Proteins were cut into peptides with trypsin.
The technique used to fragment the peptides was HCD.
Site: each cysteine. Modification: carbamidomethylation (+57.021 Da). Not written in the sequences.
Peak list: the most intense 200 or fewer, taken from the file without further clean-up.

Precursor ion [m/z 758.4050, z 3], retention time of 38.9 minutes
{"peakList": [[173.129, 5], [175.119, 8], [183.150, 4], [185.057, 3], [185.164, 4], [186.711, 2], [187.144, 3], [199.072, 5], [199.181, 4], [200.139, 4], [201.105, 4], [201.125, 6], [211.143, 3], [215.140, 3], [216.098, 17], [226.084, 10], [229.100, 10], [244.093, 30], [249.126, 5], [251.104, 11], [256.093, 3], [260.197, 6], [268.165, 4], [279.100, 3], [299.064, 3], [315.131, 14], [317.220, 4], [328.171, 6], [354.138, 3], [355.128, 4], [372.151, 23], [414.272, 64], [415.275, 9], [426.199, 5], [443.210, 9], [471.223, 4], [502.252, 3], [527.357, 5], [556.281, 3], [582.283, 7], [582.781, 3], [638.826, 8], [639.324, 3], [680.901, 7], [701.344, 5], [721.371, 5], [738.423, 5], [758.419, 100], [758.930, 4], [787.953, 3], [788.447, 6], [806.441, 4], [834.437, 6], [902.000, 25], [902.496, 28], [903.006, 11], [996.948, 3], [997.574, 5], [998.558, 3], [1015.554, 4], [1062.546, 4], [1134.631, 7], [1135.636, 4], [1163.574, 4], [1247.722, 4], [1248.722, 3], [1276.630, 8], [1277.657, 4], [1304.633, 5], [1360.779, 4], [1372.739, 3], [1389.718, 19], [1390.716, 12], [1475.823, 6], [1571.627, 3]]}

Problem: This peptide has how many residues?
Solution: Its length is 21 residues.

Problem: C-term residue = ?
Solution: K, lysine.

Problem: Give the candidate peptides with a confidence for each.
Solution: NEAGVPMVN[Deamidated]LLHNENIIPGIK
Probability correct: 99%

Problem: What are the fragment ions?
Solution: [(260.197, "y2"), (317.220, "y3"), (414.272, "y4"), (527.357, "y5"), (997.574, "y9"), (1134.631, "y10"), (1247.722, "y11"), (1360.779, "y12"), (680.901, "y12^2+"), (1475.823, "y13"), (738.423, "y13^2+"), (787.953, "y14^2+"), (902.000, "y16^2+"), (1015.554, "y19^2+"), (244.093, "b2"), (315.131, "b3"), (372.151, "b4"), (471.223, "b5"), (1276.630, "b12"), (638.826, "b12^2+"), (226.084, "b2-H2O"), (354.138, "b4-H2O"), (355.128, "b4-NH3"), (216.098, "a2"), (183.150, "internal IP-CO"), (201.105, "internal PM-CO"), (211.143, "internal IP"), (229.100, "internal PM"), (268.165, "internal IPG"), (328.171, "internal VPM"), (556.281, "internal PMVN[Deamidated]L"), (415.275, "y4 isotope"), (639.324, "b12^2+ isotope"), (902.496, "y16^2+ isotope"), (903.006, "y16^2+ 2nd isotope"), (1135.636, "y10 isotope"), (1248.722, "y11 isotope")]

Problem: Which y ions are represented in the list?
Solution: y2, y3, y4, y5, y9, y10, y11, y12, y13, y14, y16 and y19.

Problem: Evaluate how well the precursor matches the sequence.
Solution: The error is +2.0 ppm, given a calculated m/z of 758.4035.